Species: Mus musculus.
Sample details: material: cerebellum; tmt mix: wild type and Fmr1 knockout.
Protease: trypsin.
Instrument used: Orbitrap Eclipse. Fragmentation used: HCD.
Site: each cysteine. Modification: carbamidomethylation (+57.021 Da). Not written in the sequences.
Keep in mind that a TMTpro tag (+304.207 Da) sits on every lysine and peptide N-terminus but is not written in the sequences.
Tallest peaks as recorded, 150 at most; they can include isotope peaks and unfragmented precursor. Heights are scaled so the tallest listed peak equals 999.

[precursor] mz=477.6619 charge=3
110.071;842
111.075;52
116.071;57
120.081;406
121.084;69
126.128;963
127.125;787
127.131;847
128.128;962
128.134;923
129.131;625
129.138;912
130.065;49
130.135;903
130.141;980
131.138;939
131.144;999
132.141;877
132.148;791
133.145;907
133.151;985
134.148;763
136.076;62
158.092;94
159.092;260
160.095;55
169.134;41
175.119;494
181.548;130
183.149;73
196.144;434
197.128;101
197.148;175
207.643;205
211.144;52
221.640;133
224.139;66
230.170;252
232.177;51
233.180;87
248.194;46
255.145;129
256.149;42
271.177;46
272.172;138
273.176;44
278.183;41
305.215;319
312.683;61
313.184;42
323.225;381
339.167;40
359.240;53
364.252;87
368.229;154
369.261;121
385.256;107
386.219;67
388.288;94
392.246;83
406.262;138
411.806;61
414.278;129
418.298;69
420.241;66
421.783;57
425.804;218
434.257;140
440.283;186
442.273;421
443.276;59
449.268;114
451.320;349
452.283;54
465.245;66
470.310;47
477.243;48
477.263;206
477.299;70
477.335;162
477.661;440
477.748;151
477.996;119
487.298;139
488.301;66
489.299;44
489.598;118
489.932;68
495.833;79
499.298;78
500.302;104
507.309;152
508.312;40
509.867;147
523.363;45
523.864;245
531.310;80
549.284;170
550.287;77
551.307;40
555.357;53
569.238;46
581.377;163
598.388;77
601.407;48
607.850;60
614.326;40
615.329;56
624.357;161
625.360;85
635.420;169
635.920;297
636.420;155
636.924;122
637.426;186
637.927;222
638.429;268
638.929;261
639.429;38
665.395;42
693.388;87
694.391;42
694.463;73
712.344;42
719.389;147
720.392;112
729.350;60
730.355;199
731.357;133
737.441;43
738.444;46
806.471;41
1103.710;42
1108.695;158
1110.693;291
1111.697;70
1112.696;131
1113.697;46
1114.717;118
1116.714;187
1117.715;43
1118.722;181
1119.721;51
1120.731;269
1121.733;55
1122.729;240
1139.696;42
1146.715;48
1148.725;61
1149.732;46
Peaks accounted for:
ion	m/z
y1 +R	175.119
y3 +PL	385.256
y5 +PV	581.377
y6 +I	694.463
b1(2+) +K	369.261
b2(2+) +I	425.804
b4(2+) +PV	523.864
y1-NH3	158.092
y2-NH3	271.177
y3-NH3	368.229
parent(3+)	477.661
tag ion	305.215
reporter ion	126.128
reporter ion	127.125
reporter ion	127.131
reporter ion	128.128
reporter ion	128.134
reporter ion	129.131
reporter ion	129.138
reporter ion	130.135
reporter ion	130.141
reporter ion	131.138
reporter ion	131.144
reporter ion	132.141
reporter ion	132.148
reporter ion	133.145
reporter ion	133.151
reporter ion	134.148
parent(3+) 13C	477.996
Candidate peptides: {"KIPVPLR": "85%", "none of these": "15%"}
Mods: only the fixed ones; Monoisotopic mass: 1429.9630 Da; Precursor error: +0.6 ppm; Bond coverage: 4 of 6; Source protein: Eukaryotic translation initiation factor 2 subunit 3, Y-linked (Eif2s3y, Q9Z0N2); Neutral mass: 1429.964 Da